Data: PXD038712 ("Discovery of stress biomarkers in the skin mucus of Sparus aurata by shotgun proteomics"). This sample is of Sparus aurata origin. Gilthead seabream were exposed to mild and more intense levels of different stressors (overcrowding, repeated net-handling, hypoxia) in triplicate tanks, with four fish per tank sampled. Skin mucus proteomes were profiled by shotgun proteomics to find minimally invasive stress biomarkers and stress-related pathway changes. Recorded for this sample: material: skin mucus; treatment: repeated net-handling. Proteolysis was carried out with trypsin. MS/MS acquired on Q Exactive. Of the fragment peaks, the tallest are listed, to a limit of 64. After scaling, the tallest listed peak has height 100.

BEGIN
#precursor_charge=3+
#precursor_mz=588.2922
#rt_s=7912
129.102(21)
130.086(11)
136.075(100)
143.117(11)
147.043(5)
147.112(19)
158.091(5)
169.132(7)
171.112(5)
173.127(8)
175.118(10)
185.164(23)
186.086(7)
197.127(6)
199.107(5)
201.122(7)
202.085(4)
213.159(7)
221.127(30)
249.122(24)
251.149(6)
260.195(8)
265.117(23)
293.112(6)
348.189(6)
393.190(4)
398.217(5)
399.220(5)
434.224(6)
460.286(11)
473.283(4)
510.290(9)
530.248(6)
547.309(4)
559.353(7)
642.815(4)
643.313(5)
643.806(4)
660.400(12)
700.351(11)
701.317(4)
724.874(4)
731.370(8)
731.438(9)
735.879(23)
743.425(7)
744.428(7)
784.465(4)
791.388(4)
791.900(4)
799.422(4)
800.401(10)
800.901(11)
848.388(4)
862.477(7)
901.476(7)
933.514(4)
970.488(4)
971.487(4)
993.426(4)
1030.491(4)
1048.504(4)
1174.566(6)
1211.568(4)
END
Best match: YEGGREVSDFISYLK
Confidence: fairly high
Elemental formula: C80H119N19O26 | Monoisotopic mass: 1761.8574 Da | Error: -1.5 ppm | Intensity explained: 42% | Backbone bonds with an ion: 6 of 14 | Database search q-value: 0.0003 | Stretches of unproven order: G3-D9, F10-I11, S12-Y13
Explained peaks: 129.10: y1-H2O, 130.09: y1-NH3, 136.08: immonium Y, 147.11: y1, 260.20: y2, 265.12: a2, 293.11: b2, 348.19: internal FIS, 510.29: y4, 735.88: y13 2+, 791.39: y14-H2O 2+, 800.40: y14 2+, 800.90: y14 2+ M+1, 993.43: b9